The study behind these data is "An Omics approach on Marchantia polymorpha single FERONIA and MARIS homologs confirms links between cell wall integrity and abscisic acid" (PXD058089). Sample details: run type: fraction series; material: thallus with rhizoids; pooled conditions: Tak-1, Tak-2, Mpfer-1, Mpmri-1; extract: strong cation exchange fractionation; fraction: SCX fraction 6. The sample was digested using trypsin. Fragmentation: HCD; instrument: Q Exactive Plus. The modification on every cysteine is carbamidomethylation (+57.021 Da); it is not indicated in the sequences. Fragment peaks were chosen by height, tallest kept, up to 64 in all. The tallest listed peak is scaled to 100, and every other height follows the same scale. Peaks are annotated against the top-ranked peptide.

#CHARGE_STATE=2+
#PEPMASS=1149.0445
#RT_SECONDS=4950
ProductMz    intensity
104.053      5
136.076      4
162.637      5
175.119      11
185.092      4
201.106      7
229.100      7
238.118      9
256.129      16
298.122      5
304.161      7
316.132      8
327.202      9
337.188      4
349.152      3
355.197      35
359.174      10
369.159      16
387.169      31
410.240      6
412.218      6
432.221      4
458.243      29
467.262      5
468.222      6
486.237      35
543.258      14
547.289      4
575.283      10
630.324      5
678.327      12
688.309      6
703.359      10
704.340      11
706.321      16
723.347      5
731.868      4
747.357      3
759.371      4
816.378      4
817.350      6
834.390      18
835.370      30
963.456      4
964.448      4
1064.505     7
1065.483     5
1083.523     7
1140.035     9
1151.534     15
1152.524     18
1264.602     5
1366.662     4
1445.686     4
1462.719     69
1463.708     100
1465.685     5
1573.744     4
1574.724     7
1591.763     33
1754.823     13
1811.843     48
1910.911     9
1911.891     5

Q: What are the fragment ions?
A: 1462.719 [y(13)] | 1811.843 [y(16)] | 486.237 [b(5)] | 355.197 [int. PSAV] | 1591.763 [y(14)] | 387.169 [b(4)] | 835.370 [b(8)] | 458.243 [a(5)] | 256.129 [int. PSA] | 369.159 [b(4)-H2O] | 706.321 [b(7)] | 1151.534 [y(10)] | 543.258 [b(6)] | 1754.823 [y(15)] | 678.327 [a(7)] | 175.119 [y(1)] | 575.283 [int. PSAVGY] | 359.174 [a(4)] | 1910.911 [y(17)] | 238.118 [int. PSA-H2O] | 1140.035 [precursor-H2O 2+] | 316.132 [b(3)] | 229.100 [b(2)] | 201.106 [a(2)] | 304.161 [y(2)] | 1574.724 [y(14)-NH3] | 1064.505 [y(9)] | 1083.523 [y(20) 2+] | 688.309 [b(7)-H2O] | 468.222 [b(5)-H2O] | 412.218 [int. PSAVG] | 817.350 [b(8)-H2O] | 104.053 [immonium M] | 723.347 [y(13)-NH3 2+] | 298.122 [b(3)-H2O] | 185.092 [int. PS] | 136.076 [immonium Y] | 963.456 [y(8)] | 432.221 [y(3)] | 1573.744 [y(14)-H2O] | 731.868 [y(13) 2+]

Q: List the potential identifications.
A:
#1 MPSAVGYQ(+0.98)PTLSTEMGTLQER	85%